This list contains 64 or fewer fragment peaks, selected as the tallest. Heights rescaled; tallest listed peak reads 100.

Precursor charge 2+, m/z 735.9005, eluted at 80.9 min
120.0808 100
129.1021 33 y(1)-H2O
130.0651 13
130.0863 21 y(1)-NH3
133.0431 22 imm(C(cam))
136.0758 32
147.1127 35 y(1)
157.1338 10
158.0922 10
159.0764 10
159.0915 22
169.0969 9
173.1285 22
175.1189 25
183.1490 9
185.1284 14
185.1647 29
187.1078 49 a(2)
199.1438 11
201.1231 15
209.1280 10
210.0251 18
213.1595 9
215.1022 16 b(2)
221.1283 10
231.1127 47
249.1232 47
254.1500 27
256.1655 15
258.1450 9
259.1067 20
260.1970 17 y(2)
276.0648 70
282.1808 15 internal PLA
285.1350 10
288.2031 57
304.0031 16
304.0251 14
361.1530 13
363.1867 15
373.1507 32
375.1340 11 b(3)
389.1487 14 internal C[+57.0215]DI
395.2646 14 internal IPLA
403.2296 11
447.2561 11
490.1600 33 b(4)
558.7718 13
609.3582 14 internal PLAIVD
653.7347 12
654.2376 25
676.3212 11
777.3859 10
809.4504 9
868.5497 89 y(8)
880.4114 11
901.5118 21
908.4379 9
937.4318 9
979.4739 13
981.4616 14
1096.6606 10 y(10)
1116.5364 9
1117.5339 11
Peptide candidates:
- DVC[+57.0215]DIPLAIVDLK (99%)
Molecular formula: C65H111N15O21S | Cleavages seen: 6 of 12 | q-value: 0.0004 | Precursor neutral mass: 1469.786 Da

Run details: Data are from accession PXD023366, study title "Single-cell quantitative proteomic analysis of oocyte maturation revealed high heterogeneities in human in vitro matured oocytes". This sample is of Homo sapiens origin. Conditions of this sample: material: oocyte (single cell); time: germinal vesicle stage; treatment: none (immature). The sample was digested using trypsin. Peptides were fragmented with HCD and the spectra were recorded on Q Exactive HF.